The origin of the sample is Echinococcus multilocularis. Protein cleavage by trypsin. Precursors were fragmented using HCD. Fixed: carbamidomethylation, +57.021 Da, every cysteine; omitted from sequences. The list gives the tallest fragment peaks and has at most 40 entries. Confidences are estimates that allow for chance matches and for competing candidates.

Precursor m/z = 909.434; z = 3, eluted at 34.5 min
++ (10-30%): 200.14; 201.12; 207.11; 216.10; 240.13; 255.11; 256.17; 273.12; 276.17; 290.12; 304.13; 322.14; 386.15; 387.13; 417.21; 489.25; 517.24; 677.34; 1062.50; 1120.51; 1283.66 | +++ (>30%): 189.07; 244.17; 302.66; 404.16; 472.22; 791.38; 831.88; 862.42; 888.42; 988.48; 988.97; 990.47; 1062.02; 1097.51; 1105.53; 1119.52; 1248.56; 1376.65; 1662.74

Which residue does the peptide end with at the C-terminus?
R (arginine).

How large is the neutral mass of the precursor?
2725.280 Da; that is (m/z − 1.00728) times 3.

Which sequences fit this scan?
MGTNISFSLIGNDKEEQANCQITR (confident, 99%)

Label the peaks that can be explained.
189.07 [b2]; 201.12 [int IS]; 216.10 [int TN]; 255.11 [int GTN-H2O]; 273.12 [int GTN]; 276.17 [y2]; 290.12 [b3]; 304.13 [int SFS-H2O]; 322.14 [int SFS]; 386.15 [b4-H2O]; 387.13 [b4-NH3]; 404.16 [b4]; 489.25 [a5]; 517.24 [b5]; 677.34 [y5]; 791.38 [y6]; 831.88 [y14(2+)]; 862.42 [y7]; 888.42 [y15(2+)]; 988.48 [y17(2+)]; 990.47 [y8]; 1062.02 [y18(2+)]; 1105.53 [y19(2+)]; 1119.52 [y9]; 1248.56 [y10]; 1376.65 [y11]; 1662.74 [y14]

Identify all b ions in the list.
b2, b3, b4 and b5.

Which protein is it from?
Lamin dm0 (EmuJ_000973500, A0A068YB74), residues 553 to 576.

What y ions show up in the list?
y2, y5, y6, y7, y8, y9, y10, y11, y14, y15, y17, y18 and y19.

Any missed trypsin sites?
1, located after K14.